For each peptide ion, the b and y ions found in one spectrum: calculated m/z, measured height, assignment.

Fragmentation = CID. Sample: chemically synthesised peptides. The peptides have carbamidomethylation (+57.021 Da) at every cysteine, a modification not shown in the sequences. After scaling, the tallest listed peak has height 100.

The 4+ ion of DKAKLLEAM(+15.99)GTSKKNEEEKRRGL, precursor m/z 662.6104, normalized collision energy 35
189.123;1 [y2] 210.478;1 [y5^3] 223.815;1 [b6^3] 244.129;6 [b2] 251.166;1 [y4^2] 315.166;18 [b3] 315.214;18 [y5^2] 335.218;1 [b6^2]
345.224;2 [y3] 358.527;1 [b10^3] 377.535;1 [y9^3] 379.735;8 [y6^2] 420.234;1 [y10^3] 421.220;1 [b12^3] 435.258;2 [b8^2] 443.261;7 [b4]
444.257;16 [y7^2] 462.932;1 [y11^3] 463.918;1 [b13^3] 501.326;2 [y4] 506.617;1 [b14^3] 508.776;2 [b9^2] 508.778;2 [y8^2] 525.625;3 [y13^3]
537.287;1 [b10^2] 544.631;7 [b15^3] 544.632;7 [y14^3] 556.345;6 [b5] 565.799;6 [y9^2] 587.645;5 [b16^3] 587.810;5 [b11^2] 593.644;10 [y15^3]
617.323;44 [y16^3] 629.421;41 [y5] 629.847;41 [y10^2] 630.659;16 [b17^3] 631.326;7 [b12^2] 669.429;3 [b6] 693.894;5 [y11^2] 695.374;5 [b13^2]
698.032;33 [y18^3] 716.372;1 [b19^3] 735.727;53 [y19^3] 737.410;18 [y12^2] 758.463;3 [y6] 759.421;1 [b14^2] 768.406;3 [b20^3] 787.934;6 [y13^2]
798.472;7 [b7] 802.104;100 [y21^3] 816.443;35 [b15^2] 816.445;35 [y14^2] 820.439;1 [b21^3] 869.509;4 [b8] 880.964;7 [b16^2] 889.963;9 [y15^2]
925.481;8 [y16^2] 945.485;5 [b17^2] 1010.007;6 [b18^2] 1016.544;2 [b9] 1016.548;2 [y8] 1046.544;6 [y18^2] 1074.054;1 [b19^2] 1103.086;4 [y19^2]
1152.105;1 [b20^2] 1174.614;1 [b11] 1261.646;1 [b12]

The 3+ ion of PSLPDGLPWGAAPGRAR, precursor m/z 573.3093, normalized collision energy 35
175.119;1 [y1] 185.092;3 [b2] 230.143;1 [y4^2] 246.156;1 [y2] 278.669;1 [y5^2] 298.176;7 [b3] 314.188;1 [y6^2] 349.706;1 [y7^2]
378.217;1 [y8^2] 395.229;1 [b4] 402.257;1 [y3] 510.256;3 [b5] 519.783;8 [y10^2] 556.331;2 [y5] 567.277;1 [b6] 576.325;1 [y11^2]
604.836;29 [y12^2] 627.369;1 [y6] 662.349;6 [y13^2] 680.361;2 [b7] 698.406;1 [y7] 710.876;100 [y14^2] 736.886;1 [b15^2] 755.427;1 [y8]
767.418;22 [y15^2] 772.404;1 [b16^2] 777.414;1 [b8] 810.934;19 [y16^2] 941.506;1 [y9] 963.493;1 [b9] 1020.515;1 [b10] 1038.559;1 [y10]
1091.552;1 [b11] 1162.589;1 [b12]

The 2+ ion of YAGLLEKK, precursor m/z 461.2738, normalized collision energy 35
147.113;5 [y1] 235.108;25 [b2] 259.171;1 [y4^2] 275.208;32 [y2] 292.129;13 [b3] 315.713;1 [y5^2] 344.224;15 [y6^2] 379.742;13 [y7^2]
388.221;1 [b7^2] 404.250;6 [y3] 405.213;7 [b4] 517.334;29 [y4] 518.297;11 [b5] 630.419;7 [y5] 647.340;24 [b6] 687.440;100 [y6]
758.477;20 [y7] 775.435;4 [b7]

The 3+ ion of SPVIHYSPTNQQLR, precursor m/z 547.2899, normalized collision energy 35
175.119;9 [y1] 185.092;9 [b2] 267.655;2 [b5^2] 284.160;11 [b3] 288.203;17 [y2] 329.685;14 [y5^2] 349.187;9 [b6^2] 380.209;1 [y6^2]
392.703;40 [b7^2] 397.245;8 [b4] 416.262;35 [y3] 428.735;100 [y7^2] 441.229;11 [b8^2] 472.251;17 [y8^2] 491.753;36 [b9^2] 534.303;14 [b5]
544.320;3 [y4] 548.775;1 [b10^2] 553.783;1 [y9^2] 612.804;37 [b11^2] 622.313;17 [y10^2] 658.363;56 [y5] 676.833;15 [b12^2] 678.855;28 [y11^2]
697.367;17 [b6] 728.389;40 [y12^2] 733.375;19 [b13^2] 759.411;11 [y6] 776.915;6 [y13^2] 784.399;75 [b7] 856.464;27 [y7] 881.452;1 [b8]
943.496;3 [y8] 982.499;10 [b9] 1096.542;2 [b10] 1106.559;2 [y9] 1224.601;1 [b11] 1352.659;1 [b12]

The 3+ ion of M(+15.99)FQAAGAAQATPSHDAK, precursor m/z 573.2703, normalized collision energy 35
167.092;1 [y3^2] 218.150;12 [y2] 279.138;1 [y5^2] 295.111;17 [b2] 327.664;10 [y6^2] 333.177;3 [y3] 378.188;5 [y7^2] 413.706;3 [y8^2]
423.170;26 [b3] 470.236;5 [y4] 477.736;7 [y9^2] 494.207;21 [b4] 513.254;14 [y10^2] 548.773;9 [y11^2] 557.268;6 [y5] 565.244;25 [b5]
577.283;7 [y12^2] 612.802;35 [y13^2] 622.265;8 [b6] 648.321;64 [y14^2] 654.321;58 [y6] 693.302;18 [b7] 693.317;18 [b14^2] 712.350;100 [y15^2]
750.830;29 [b15^2] 755.368;26 [y7] 764.340;6 [b8] 785.884;21 [y16^2] 786.349;21 [b16^2] 826.405;22 [y8] 892.398;4 [b9] 954.464;5 [y9]
963.435;5 [b10] 1025.501;2 [y10] 1064.483;3 [b11] 1096.538;1 [y11] 1153.560;1 [y12] 1161.536;1 [b12] 1224.597;1 [y13] 1295.634;1 [y14]

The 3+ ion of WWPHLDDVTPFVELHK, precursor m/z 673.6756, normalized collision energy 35
199.132;1 [y3^2] 284.172;1 [y2] 313.187;1 [y5^2] 373.166;9 [b2] 397.256;1 [y3] 418.198;1 [b6^2] 435.248;14 [y7^2] 470.219;1 [b3]
475.711;1 [b7^2] 485.771;5 [y8^2] 525.246;3 [b8^2] 526.298;2 [y4] 535.306;1 [y9^2] 575.769;5 [b9^2] 592.819;1 [y10^2] 607.278;1 [b4]
624.296;1 [b10^2] 625.367;3 [y5] 650.333;1 [y11^2] 697.830;1 [b11^2] 706.875;1 [y12^2] 720.362;1 [b5] 747.364;1 [b12^2] 772.435;2 [y6]
775.404;4 [y13^2] 811.886;1 [b13^2] 823.930;100 [y14^2] 835.389;1 [b6] 868.428;1 [b14^2] 869.488;18 [y7] 916.970;1 [y15^2] 936.957;3 [b15^2]
950.416;1 [b7] 970.536;2 [y8] 1049.484;3 [b8] 1069.604;1 [y9] 1150.532;6 [b9] 1184.631;1 [y10] 1247.584;1 [b10] 1299.658;1 [y11]
1412.742;1 [y12] 1622.764;1 [b13]

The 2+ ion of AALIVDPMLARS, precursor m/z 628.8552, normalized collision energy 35
256.166;22 [b3] 262.151;6 [y2] 333.188;6 [y3] 337.686;1 [y6^2] 369.250;34 [b4] 395.200;1 [y7^2] 444.734;1 [y8^2] 446.272;4 [y4]
468.318;33 [b5] 501.276;5 [y9^2] 557.818;29 [y10^2] 576.334;36 [b11^2] 577.313;3 [y5] 583.345;27 [b6] 593.337;1 [y11^2] 674.365;48 [y6]
680.398;1 [b7] 789.392;77 [y7] 811.438;3 [b8] 888.461;100 [y8] 924.522;8 [b9] 995.559;10 [b10] 1001.545;21 [y9] 1114.629;2 [y10]
1151.661;1 [b11] 1185.666;1 [y11]

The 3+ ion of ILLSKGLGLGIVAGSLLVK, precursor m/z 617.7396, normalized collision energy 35
227.175;9 [b2] 246.181;9 [y2] 278.197;1 [b5^2] 280.194;1 [y5^2] 306.708;1 [b6^2] 340.259;6 [b3] 344.224;1 [y7^2] 359.265;7 [y3]
363.250;1 [b7^2] 393.758;20 [y8^2] 427.292;2 [b4] 448.302;2 [b9^2] 450.300;3 [y9^2] 472.349;8 [y4] 476.813;9 [b10^2] 478.811;3 [y10^2]
533.355;74 [b11^2] 535.353;1 [y11^2] 555.386;11 [b5] 559.381;16 [y5] 563.863;2 [y12^2] 582.889;96 [b12^2] 612.408;1 [b6] 616.403;1 [y6]
646.919;14 [b14^2] 648.916;2 [y14^2] 687.440;100 [y7] 690.435;8 [b15^2] 712.964;3 [y15^2] 725.492;9 [b7] 746.977;11 [b16^2] 756.480;12 [y16^2]
782.513;5 [b8] 786.508;74 [y8] 803.519;32 [b17^2] 813.022;94 [y17^2] 853.053;69 [b18^2] 869.564;5 [y18^2] 895.598;9 [b9] 899.592;3 [y9]
952.619;26 [b10] 956.614;5 [y10] 1065.703;22 [b11] 1069.698;1 [y11] 1126.719;1 [y12] 1164.771;1 [b12] 1235.809;1 [b13] 1239.803;1 [y13]
1292.830;1 [b14] 1379.862;1 [b15] 1492.946;1 [b16]

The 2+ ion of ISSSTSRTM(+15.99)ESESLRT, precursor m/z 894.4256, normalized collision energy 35
276.167;2 [y2] 288.155;1 [b3] 375.187;4 [b4] 389.251;7 [y3] 410.712;1 [b8^2] 476.235;55 [b5] 476.283;55 [y4] 484.229;1 [b9^2]
535.245;2 [y9^2] 563.267;1 [b6] 592.267;2 [b11^2] 605.325;10 [y5] 613.296;2 [y10^2] 656.788;1 [b12^2] 656.812;1 [y11^2] 692.357;100 [y6]
700.304;6 [b13^2] 707.336;6 [y12^2] 719.368;27 [b7] 750.852;7 [y13^2] 794.368;13 [y14^2] 820.416;18 [b8] 821.400;16 [y7] 834.896;82 [b15^2]
837.884;3 [y15^2] 967.451;8 [b9] 968.435;11 [y8] 1069.483;16 [y9] 1096.494;42 [b10] 1183.526;3 [b11] 1225.584;1 [y10] 1312.568;35 [b12]
1312.616;35 [y11] 1399.601;4 [b13] 1413.664;1 [y12] 1512.685;2 [b14]

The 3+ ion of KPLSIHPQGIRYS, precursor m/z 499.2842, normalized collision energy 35
213.111;1 [y3^2] 226.155;5 [b2] 269.113;1 [y2] 270.181;1 [b5^2] 298.164;1 [y5^2] 338.711;2 [b6^2] 339.239;1 [b3] 362.193;1 [y6^2]
387.237;1 [b7^2] 410.719;88 [y7^2] 425.214;2 [y3] 426.271;1 [b4] 451.266;5 [b8^2] 479.249;4 [y8^2] 535.791;2 [y9^2] 536.319;2 [b10^2]
538.298;1 [y4] 539.355;2 [b5] 579.307;13 [y10^2] 595.320;15 [y5] 614.370;1 [b11^2] 635.849;12 [y11^2] 676.414;29 [b6] 684.375;100 [y12^2]
723.378;4 [y6] 773.467;1 [b7] 820.431;14 [y7] 901.525;1 [b8] 957.490;3 [y8] 958.547;2 [b9] 1070.574;1 [y9] 1071.631;1 [b10]
1157.606;1 [y10] 1227.732;1 [b11] 1270.690;1 [y11]

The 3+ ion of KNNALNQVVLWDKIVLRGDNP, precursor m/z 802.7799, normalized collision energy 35
230.114;1 [y2] 243.145;2 [b2] 271.158;1 [b5^2] 328.180;3 [b6^2] 336.177;1 [y6^2] 345.140;2 [y3] 357.188;2 [b3] 392.209;4 [b7^2]
402.162;1 [y4] 428.225;4 [b4] 442.253;10 [y8^2] 491.277;12 [b9^2] 506.301;20 [y9^2] 541.309;9 [b5] 547.819;3 [b10^2] 558.263;15 [y5]
563.814;2 [y10^2] 640.859;7 [b11^2] 655.352;12 [b6] 671.347;21 [y6] 698.373;10 [b12^2] 713.396;20 [y12^2] 762.420;17 [b13^2] 770.416;93 [y7]
783.411;19 [b7] 812.464;4 [y14^2] 818.962;10 [b14^2] 868.496;13 [b15^2] 876.494;9 [y15^2] 882.479;17 [b8] 883.500;45 [y8] 933.515;26 [y16^2]
981.548;30 [b9] 990.057;37 [y17^2] 1003.089;13 [b17^2] 1011.595;17 [y9] 1025.576;31 [y18^2] 1031.600;9 [b18^2] 1082.597;57 [y19^2] 1089.113;32 [b19^2]
1094.632;21 [b10] 1126.621;19 [y10] 1139.619;100 [y20^2] 1146.135;42 [b20^2] 1280.711;7 [b11] 1312.701;12 [y11] 1395.738;12 [b12] 1425.785;6 [y12]
1523.833;1 [b13] 1524.853;2 [y13] 1751.980;1 [y15] 1866.023;1 [y16]

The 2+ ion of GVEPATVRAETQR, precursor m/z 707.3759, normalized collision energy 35
286.140;1 [b3] 303.178;1 [y2] 383.193;1 [b4] 404.225;10 [y3] 405.727;1 [b8^2] 430.241;1 [y7^2] 441.246;1 [b9^2] 454.230;1 [b5]
480.765;1 [y8^2] 516.283;1 [y9^2] 533.268;2 [y4] 556.291;11 [b11^2] 564.810;100 [y10^2] 604.305;6 [y5] 620.320;2 [b12^2] 629.331;2 [y11^2]
654.346;1 [b7] 678.865;1 [y12^2] 760.406;1 [y6] 810.447;2 [b8] 859.474;1 [y7] 881.484;1 [b9] 960.522;1 [y8] 1010.527;11 [b10]
1031.559;1 [y9] 1111.574;10 [b11] 1128.612;1 [y10] 1239.633;5 [b12] 1257.655;2 [y11]

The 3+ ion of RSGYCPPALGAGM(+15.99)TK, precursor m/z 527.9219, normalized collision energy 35
198.102;1 [y3^2] 226.612;1 [y4^2] 244.140;1 [b2] 248.160;1 [y2] 262.131;1 [y5^2] 290.642;1 [y6^2] 301.162;7 [b3] 312.632;4 [b5^2]
347.184;19 [y7^2] 361.158;6 [b6^2] 395.196;3 [y3] 409.684;12 [b7^2] 431.229;15 [y9^2] 445.203;57 [b8^2] 452.217;17 [y4] 464.225;5 [b4]
479.755;30 [y10^2] 501.745;100 [b9^2] 523.254;2 [y5] 530.256;1 [b10^2] 559.770;2 [y11^2] 565.774;20 [b11^2] 580.276;80 [y6] 594.285;3 [b12^2]
624.256;28 [b5] 669.813;2 [y13^2] 693.360;46 [y7] 713.329;1 [y14^2] 718.326;5 [b14^2] 721.309;1 [b6] 764.397;4 [y8] 818.361;1 [b7]
861.450;4 [y9] 889.398;16 [b8] 958.503;3 [y10] 1002.483;1 [b9] 1059.504;1 [b10]